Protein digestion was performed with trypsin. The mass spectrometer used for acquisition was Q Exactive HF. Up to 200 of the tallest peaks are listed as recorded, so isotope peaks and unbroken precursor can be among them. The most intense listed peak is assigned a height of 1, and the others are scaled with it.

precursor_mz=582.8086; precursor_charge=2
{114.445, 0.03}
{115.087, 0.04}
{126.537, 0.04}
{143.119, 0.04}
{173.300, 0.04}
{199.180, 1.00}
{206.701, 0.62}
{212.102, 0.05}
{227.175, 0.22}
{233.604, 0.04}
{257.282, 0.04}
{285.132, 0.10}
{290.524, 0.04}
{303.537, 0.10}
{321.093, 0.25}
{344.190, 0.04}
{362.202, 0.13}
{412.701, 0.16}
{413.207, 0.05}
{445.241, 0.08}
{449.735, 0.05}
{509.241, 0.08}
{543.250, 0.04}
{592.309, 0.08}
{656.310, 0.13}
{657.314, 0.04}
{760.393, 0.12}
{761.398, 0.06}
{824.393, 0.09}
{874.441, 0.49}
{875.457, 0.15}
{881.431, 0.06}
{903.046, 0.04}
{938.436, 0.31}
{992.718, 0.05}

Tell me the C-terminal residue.
K (lysine).

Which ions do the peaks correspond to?
199.180 a2, 212.102 internal GGP, 227.175 b2, 344.190 y4-H2O, 362.202 y4, 412.701 y8 2+, 413.207 y8 2+ iso1, 445.241 y5-CH4SO, 509.241 y5, 592.309 y6-CH4SO, 656.310 y6, 657.314 y6 iso1, 760.393 y8-CH4SO, 761.398 y8-CH4SO iso1, 824.393 y8, 874.441 y10-CH4SO, 881.431 y9, 938.436 y10

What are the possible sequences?
ILGGPAFM[+15.9949]GSAK
How sure: secure, 99%